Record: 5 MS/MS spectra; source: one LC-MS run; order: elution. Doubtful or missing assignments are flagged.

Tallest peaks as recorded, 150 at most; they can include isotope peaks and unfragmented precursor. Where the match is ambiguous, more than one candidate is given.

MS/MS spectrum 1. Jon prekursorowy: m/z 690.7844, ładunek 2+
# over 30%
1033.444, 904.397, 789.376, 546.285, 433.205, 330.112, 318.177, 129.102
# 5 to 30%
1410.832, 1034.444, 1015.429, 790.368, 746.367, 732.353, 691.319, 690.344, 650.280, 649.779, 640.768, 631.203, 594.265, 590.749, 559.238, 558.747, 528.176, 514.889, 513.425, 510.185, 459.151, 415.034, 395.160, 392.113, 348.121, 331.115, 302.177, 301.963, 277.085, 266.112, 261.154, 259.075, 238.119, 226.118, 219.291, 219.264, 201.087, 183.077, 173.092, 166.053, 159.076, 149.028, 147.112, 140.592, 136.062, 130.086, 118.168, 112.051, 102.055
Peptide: EAM[Oxidation]EDGE[Carbamidomethyl]IDGNK
Confidence: 0.65
Next best: EAM[Oxidation]ED[Carbamidomethyl]GEIDGNK (0.10)
Positional isomers that this scan does not fully resolve.
Neutral mass: 1379.554 Da
Fragment matches (top candidate): 330.112 = b3-H2O+; 433.205 = y4+; 318.177 = y3+; 789.376 = y7+; 129.102 = y1-H2O+; 904.397 = y8+; 546.285 = y5+; 1033.444 = y9+; 277.085 = M[Oxidation]E internal; 147.112 = y1+; 1015.429 = y9-H2O+; 173.092 = a2+; 259.075 = M[Oxidation]E-H2O internal; 1034.444 = y9+ iso1; 732.353 = y6+; 631.203 = b6-H2O+; 459.151 = b4-H2O+; 331.115 = b3-H2O+ iso1; 201.087 = b2+; 558.747 = y10-CH4SO++; 102.055 = a1+; 261.154 = y2+; 130.086 = y1-NH3+; 183.077 = b2-H2O+; 590.749 = y10++; 348.121 = b3+; 392.113 = M[Oxidation]ED internal

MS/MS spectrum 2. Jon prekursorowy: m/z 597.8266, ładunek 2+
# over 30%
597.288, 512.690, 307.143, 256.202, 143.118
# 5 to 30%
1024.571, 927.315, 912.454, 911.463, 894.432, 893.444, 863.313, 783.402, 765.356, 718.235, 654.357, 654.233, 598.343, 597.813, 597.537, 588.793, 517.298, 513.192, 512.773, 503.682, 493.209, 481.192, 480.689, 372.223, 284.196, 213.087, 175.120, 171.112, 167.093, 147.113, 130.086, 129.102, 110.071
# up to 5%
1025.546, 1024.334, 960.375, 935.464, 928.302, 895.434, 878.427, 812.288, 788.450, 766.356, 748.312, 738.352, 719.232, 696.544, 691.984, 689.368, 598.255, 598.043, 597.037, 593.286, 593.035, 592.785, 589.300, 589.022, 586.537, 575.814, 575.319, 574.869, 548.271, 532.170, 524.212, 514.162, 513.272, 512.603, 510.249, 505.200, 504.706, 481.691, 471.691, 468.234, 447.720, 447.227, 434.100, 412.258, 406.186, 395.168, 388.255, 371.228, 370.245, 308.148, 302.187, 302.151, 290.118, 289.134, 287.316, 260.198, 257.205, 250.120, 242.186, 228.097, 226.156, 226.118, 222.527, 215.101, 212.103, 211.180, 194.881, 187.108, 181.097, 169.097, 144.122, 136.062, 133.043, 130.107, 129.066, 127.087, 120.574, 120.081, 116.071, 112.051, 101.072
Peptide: [Carbamidomethyl]-ILQEHEQIK
Confidence: 0.85
Chemical formula: C52H87N15O17
Bond coverage: 8 of 8
Neutral mass: 1193.639 Da
Fragment matches: 143.118 = a1+; 256.202 = a2+; 129.102 = y1-H2O+; 147.113 = y1+; 911.463 = y7+; 894.432 = y7-NH3+; 130.086 = y1-NH3+; 284.196 = b2+; 783.402 = y6+; 654.357 = y5+; 893.444 = y7-H2O+; 171.112 = b1+; 512.773 = y8++; 517.298 = y4+; 110.071 = imm. H; 895.434 = y7-NH3+ iso1; 144.122 = a1+ iso1; 257.205 = a2+ iso1; 447.720 = y7-NH3++; 524.212 = QEHE internal; 513.272 = y8++ iso1; 412.258 = b3+; 447.227 = y7-H2O++; 468.234 = b7++; 370.245 = y3-H2O+; 395.168 = QEH internal; 371.228 = y3-NH3+; 260.198 = y2+; 101.072 = imm. Q; 388.255 = y3+; 935.464 = b7+; 242.186 = y2-H2O+; 130.107 = y1-H2O+ iso1

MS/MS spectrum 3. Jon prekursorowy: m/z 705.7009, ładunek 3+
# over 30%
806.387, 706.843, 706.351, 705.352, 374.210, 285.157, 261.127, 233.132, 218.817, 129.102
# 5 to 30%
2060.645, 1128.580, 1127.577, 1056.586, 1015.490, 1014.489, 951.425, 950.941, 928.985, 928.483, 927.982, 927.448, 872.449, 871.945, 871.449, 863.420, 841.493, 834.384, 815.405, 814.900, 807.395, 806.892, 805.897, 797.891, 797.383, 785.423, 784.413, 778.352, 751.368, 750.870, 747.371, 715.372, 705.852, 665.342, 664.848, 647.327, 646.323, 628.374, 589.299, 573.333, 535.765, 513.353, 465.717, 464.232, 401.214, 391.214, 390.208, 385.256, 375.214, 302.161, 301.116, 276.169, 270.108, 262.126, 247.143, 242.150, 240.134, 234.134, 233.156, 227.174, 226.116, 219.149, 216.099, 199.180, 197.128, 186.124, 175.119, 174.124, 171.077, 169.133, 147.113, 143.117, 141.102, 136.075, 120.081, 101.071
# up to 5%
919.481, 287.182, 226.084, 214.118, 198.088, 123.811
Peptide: M[Oxidation]ILIQD[Carbamidomethyl]GSQNTNVDKPLR
Confidence: 0.70
Neutral mass: 2114.081 Da
Fragment matches: 233.132 = a2+; 374.210 = b3+; 261.127 = b2+; 806.387 = y14-NH3++; 513.353 = y4+; 385.256 = y3+; 175.119 = y1+; 806.892 = y14-NH3++ iso1; 871.449 = y15++; 871.945 = y15++ iso1; 928.483 = y16++ iso1; 927.982 = y16++; 186.124 = NV-CO internal; 751.368 = y13++ iso1; 815.405 = y14++ iso1; 814.900 = y14++; 750.870 = y13++; 628.374 = y5+; 199.180 = IL-CO internal; 872.449 = y15++ iso2; 841.493 = y7+; 216.099 = SQ internal; 805.897 = y14-H2O++; 807.395 = y14-NH3++ iso2; 375.214 = b3+ iso1; 301.116 = QD[Carbamidomethyl] internal; 197.128 = b2-CH4SO+; 1056.586 = y9+; 101.071 = imm. Q; 928.985 = y16++ iso2; 234.134 = a2+ iso1; 227.174 = IL internal; 664.848 = y12++; 242.150 = IQ internal; 919.481 = y16-NH3++; 198.088 = SQ-H2O internal; 214.118 = NV internal

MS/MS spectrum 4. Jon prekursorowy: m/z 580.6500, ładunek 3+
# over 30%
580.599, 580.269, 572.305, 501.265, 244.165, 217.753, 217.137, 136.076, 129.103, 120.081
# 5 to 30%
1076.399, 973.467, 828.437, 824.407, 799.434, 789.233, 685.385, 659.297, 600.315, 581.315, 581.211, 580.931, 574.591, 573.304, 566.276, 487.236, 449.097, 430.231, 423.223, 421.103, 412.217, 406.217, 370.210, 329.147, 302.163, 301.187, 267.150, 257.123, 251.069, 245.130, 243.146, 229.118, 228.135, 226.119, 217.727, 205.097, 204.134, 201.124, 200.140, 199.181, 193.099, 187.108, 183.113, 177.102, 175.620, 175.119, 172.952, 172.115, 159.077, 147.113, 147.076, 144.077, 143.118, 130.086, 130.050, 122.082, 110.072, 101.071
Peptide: MIAGQVLDINLAAE[Carbamidomethyl]PK
Confidence: 0.75
Neutral mass: 1738.928 Da
Fragment matches: 244.165 = y2+; 572.305 = y5+; 217.137 = a2+; 501.265 = y4+; 129.103 = y1-H2O+; 828.437 = b8+; 245.130 = b2+; 257.123 = AGQ internal; 147.113 = y1+; 600.315 = b6+; 799.434 = y7+; 573.304 = y5+ iso1; 430.231 = y3+; 685.385 = y6+; 101.071 = imm. Q; 370.210 = IAGQ internal; 412.217 = y3-H2O+; 130.086 = y1-NH3+; 329.147 = AAE[Carbamidomethyl] internal

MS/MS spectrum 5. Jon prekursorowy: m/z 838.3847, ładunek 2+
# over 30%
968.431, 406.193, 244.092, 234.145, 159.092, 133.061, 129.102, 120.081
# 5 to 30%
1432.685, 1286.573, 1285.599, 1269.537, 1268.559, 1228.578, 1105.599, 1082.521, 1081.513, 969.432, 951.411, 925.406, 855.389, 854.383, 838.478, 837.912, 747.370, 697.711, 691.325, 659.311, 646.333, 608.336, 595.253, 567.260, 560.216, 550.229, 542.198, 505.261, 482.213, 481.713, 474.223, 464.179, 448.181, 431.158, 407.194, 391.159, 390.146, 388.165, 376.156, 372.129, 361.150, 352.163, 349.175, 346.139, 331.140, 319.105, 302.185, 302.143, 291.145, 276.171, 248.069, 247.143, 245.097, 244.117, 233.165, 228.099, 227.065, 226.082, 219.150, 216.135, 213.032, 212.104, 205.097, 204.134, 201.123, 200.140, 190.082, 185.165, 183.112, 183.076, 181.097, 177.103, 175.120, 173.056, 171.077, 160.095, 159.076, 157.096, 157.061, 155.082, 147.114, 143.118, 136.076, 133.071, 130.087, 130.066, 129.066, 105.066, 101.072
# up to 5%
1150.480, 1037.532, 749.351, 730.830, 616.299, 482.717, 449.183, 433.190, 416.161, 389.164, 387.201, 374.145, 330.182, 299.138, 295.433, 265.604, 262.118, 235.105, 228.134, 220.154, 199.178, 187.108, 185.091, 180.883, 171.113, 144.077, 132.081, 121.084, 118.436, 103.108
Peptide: DQFGFINYE[Carbamidomethyl]VGDSK
Confidence: 0.90
Chemical formula: C75H106N18O26
Bond coverage: 12 of 13
Neutral mass: 1674.755 Da
Fragment matches: 244.092 = b2+; 120.081 = imm. F; 406.193 = y4+; 129.102 = y1-H2O+; 234.145 = y2+; 968.431 = y8+; 505.261 = y5+; 227.065 = b2-NH3+; 136.076 = imm. Y; 691.325 = y6+; 1285.599 = y11+; 1081.513 = y9+; 448.181 = b4+; 969.432 = y8+ iso1; 352.163 = FGF internal; 431.158 = b4-NH3+; 226.082 = b2-H2O+; 854.383 = y7+; 101.072 = imm. Q; 464.179 = NYE[Carbamidomethyl] internal; 1082.521 = y9+ iso1; 205.097 = FG internal; 391.159 = b3+; 147.114 = y1+; 595.253 = b5+; 216.135 = y2-H2O+; 177.103 = FG-CO internal; 855.389 = y7+ iso1; 173.056 = GD internal; 1432.685 = y12+; 407.194 = y4+ iso1; 1228.578 = y10+; 157.096 = VG internal; 951.411 = y8-NH3+; 245.097 = b2+ iso1; 1268.559 = y11-NH3+; 349.175 = y3+; 200.140 = IN-CO internal; 130.087 = y1-NH3+; 121.084 = imm. F iso1; 228.134 = IN internal; 449.183 = b4+ iso1

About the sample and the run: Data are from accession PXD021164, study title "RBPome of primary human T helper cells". Sample origin: Homo sapiens. Recorded for this sample: material: CD4+ T helper cells (TH0 culture); treatment: UV crosslinking; extract: oligo-dT RNA interactome capture eluate, RNase treated. The enzyme used for digestion was trypsin. Acquisition: HCD on Q Exactive HF.